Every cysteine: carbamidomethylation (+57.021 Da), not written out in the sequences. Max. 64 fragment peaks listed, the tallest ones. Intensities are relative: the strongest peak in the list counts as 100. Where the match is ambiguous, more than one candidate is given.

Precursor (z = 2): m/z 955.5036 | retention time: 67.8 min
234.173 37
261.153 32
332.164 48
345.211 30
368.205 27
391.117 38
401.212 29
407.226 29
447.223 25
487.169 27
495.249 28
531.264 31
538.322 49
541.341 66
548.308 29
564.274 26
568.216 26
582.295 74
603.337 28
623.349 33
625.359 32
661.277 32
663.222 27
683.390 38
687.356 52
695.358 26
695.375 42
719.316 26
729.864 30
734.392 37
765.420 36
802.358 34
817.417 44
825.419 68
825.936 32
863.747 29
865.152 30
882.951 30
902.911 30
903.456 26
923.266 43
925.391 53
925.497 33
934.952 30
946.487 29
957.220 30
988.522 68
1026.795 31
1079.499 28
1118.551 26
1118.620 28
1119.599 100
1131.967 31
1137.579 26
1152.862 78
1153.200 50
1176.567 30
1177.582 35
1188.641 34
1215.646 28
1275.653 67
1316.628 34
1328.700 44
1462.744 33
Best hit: FIGYTLGSDTNTVVGLPR, probability 45%
Measured neutral mass: 1908.993 Da
Annotated peaks: b2 (261.153), y5 (541.341), b5-H2O (564.274), b5 (582.295), b6 (695.375), b7-H2O (734.392), y16 2+ (825.419), precursor-H2O 2+ (946.487), y12 (1215.646), y13 (1328.700)

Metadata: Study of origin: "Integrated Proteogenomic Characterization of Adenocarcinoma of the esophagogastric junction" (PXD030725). The analysed material came from Homo sapiens. The sample: material: esophagogastric junction tissue. Proteolytic enzyme: trypsin. MS instrument: autoflex.